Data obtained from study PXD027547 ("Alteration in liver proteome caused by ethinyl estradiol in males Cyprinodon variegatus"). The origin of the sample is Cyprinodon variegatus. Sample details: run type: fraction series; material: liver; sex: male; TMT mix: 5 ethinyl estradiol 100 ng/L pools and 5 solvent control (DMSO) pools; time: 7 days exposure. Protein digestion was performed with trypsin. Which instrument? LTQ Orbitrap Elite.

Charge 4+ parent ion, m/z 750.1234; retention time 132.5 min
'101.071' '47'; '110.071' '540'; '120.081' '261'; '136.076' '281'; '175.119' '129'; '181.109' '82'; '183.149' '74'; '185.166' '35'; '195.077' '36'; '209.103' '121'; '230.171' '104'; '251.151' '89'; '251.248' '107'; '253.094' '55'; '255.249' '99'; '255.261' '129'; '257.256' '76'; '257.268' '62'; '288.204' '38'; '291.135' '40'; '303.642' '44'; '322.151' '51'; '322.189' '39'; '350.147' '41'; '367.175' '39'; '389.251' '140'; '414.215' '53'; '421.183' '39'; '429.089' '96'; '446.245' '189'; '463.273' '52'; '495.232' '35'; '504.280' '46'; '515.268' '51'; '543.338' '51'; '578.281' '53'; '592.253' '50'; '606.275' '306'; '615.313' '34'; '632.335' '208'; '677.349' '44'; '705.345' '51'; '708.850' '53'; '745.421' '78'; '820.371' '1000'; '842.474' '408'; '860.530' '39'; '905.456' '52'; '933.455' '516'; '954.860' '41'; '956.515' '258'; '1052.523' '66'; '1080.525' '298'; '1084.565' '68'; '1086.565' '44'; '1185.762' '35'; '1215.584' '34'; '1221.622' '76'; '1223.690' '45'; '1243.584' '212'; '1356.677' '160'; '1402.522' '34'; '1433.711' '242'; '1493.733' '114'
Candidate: [TMT6plex]-TDC[Carbamidomethyl]VDLFYLHAPDHQNPIQDTLR (confidence 99%)
Elemental formula: C129[13C]4H202N35[15N]O41S
Mass error: -0.3 ppm
Share of listed intensity explained: 82%
Cleavages seen: 19 of 22
Source protein: Aldo-keto reductase family 7, member A3 (aflatoxin aldehyde reductase) (A0A3Q2GI98)
Position in protein: 125-147
Protein's organism: Cyprinodon variegatus
Order not fixed by the main ion series: T1-D2, P12-H14
Peak annotations:
'101.071' '47' <imm. Q>; '110.071' '540' <imm. H>; '120.081' '261' <imm. F>; '136.076' '281' <imm. Y>; '175.119' '129' <y1>; '181.109' '82' <internal HA-CO>; '183.149' '74' <?>; '185.166' '35' <?>; '195.077' '36' <?>; '209.103' '121' <internal HA>; '230.171' '104' <tag ion>; '251.151' '89' <internal LH>; '251.248' '107' <?>; '253.094' '55' <internal DH>; '255.249' '99' <?>; '255.261' '129' <?>; '257.256' '76' <?>; '257.268' '62' <?>; '288.204' '38' <y2>; '291.135' '40' <?>; '303.642' '44' <?>; '322.151' '51' <?>; '322.189' '39' <internal LHA>; '350.147' '41' <internal PDH>; '367.175' '39' <?>; '389.251' '140' <y3>; '414.215' '53' <internal YLH>; '421.183' '39' <internal HAPD>; '429.089' '96' <?>; '446.245' '189' <b2>; '463.273' '52' <?>; '495.232' '35' <?>; '504.280' '46' <y4>; '515.268' '51' <?>; '543.338' '51' <?>; '578.281' '53' <a3>; '592.253' '50' <?>; '606.275' '306' <b3>; '615.313' '34' <y5-NH3>; '632.335' '208' <y5>; '677.349' '44' <a4>; '705.345' '51' <b4>; '708.850' '53' <y12-NH3++>; '745.421' '78' <y6>; '820.371' '1000' <b5>; '842.474' '408' <y7>; '860.530' '39' <?>; '905.456' '52' <a6>; '933.455' '516' <b6>; '954.860' '41' <?>; '956.515' '258' <y8>; '1052.523' '66' <a7>; '1080.525' '298' <b7>; '1084.565' '68' <y9>; '1086.565' '44' <?>; '1185.762' '35' <?>; '1215.584' '34' <?>; '1221.622' '76' <?>; '1223.690' '45' <?>; '1243.584' '212' <b8>; '1356.677' '160' <b9>; '1402.522' '34' <?>; '1433.711' '242' <y12>; '1493.733' '114' <b10>